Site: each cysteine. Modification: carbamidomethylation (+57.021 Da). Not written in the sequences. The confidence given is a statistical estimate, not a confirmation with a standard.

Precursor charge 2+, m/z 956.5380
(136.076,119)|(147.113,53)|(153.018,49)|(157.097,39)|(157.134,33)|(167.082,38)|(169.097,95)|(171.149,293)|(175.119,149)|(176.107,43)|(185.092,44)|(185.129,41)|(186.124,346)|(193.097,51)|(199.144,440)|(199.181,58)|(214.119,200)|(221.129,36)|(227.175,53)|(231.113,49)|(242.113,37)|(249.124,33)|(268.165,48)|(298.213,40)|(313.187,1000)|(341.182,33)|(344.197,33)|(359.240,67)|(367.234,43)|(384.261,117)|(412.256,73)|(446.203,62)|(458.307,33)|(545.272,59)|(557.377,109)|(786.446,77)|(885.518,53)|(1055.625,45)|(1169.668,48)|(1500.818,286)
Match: VVNVPSFNVAVNDVVAIR
Probability: 99%
Modified residues: none | Molecular formula: C86H142N24O25 | Calculated mass: 1911.0578 Da | Mass error: +1.9 ppm | Bond coverage: 11 of 17 | Protein: Small ribosomal subunit protein uS4 (rpsD, A0A191W6K0) | Residues: 129-146 | Taxon: Vibrio anguillarum | Measured neutral mass: 1911.061 Da | Order not shown by the fragments: P5-F7, V9-A10, N12-D13, A16-I17
Peak labels: 313.187 b3 | 199.144 b2 | 186.124 int(VN-CO) | 171.149 a2 | 1500.818 y14 | 214.119 int(VN) | 175.119 y1 | 384.261 a4 | 557.377 y5 | 786.446 y7 | 412.256 b4 | 359.240 y3 | 446.203 int(PSFN) | 545.272 int(PSFNV) | 885.518 y8 | 1169.668 y11 | 1055.625 y10 | 185.092 int(PS) | 185.129 int(AI) | 157.097 int(PS-CO) | 167.082 int(PS-H2O) | 157.134 int(AI-CO) | 458.307 y4

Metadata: Material from Vibrio anguillarum was analysed. Cleaved with trypsin. Acquired on Q Exactive with HCD.